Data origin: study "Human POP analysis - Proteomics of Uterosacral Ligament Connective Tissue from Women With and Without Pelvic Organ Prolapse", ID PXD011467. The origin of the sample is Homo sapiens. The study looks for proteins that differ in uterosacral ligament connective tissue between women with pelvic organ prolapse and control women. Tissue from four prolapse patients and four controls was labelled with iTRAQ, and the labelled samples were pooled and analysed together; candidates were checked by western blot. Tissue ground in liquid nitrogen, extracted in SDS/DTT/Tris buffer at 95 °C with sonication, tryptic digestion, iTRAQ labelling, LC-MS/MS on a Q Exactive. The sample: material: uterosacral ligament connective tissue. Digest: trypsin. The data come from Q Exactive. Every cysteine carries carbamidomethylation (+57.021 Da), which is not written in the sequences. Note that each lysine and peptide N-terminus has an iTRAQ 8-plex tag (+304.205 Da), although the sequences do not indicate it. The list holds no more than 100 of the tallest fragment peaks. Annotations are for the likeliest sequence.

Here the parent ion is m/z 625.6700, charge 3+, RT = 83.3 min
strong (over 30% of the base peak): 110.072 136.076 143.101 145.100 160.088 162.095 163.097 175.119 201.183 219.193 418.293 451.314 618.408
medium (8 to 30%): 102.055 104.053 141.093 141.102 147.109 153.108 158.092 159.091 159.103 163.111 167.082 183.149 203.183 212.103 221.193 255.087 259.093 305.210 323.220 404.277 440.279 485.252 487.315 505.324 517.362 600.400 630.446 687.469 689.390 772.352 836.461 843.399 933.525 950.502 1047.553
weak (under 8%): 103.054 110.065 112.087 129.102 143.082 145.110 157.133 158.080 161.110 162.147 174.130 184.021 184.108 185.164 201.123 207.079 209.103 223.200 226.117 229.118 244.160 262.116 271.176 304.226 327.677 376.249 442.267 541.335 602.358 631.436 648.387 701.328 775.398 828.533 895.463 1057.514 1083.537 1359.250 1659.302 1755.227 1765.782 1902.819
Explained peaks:
- E immonium, 102.055
- M immonium, 104.053
- R-NH3 immonium, 112.087
- Y immonium, 136.076
- y1-NH3, 158.092
- y1, 175.119
- tag ion, 305.210
- b1, 418.293
- y3, 485.252
- b2, 517.362
- b3, 630.446
- b4, 687.469
- y5, 701.328
- y6, 772.352
- y7, 843.399
- b6, 933.525
- y9, 1057.514
Top candidate: IVIGMDVAASEFYR (very strong, 99%)
Modifications: only the fixed ones | Elemental formula: C78[13C]7H135N20[15N]O24S | Theoretical neutral mass: 1873.9915 Da | Bond coverage: 11 of 13 | From protein: Gamma-enolase (ENO2, P09104) | Position in protein: 240-253 | Protein's organism: Homo sapiens | Observed mass: 1873.988 Da | Stretches of unproven order: S10-E11, F12-Y13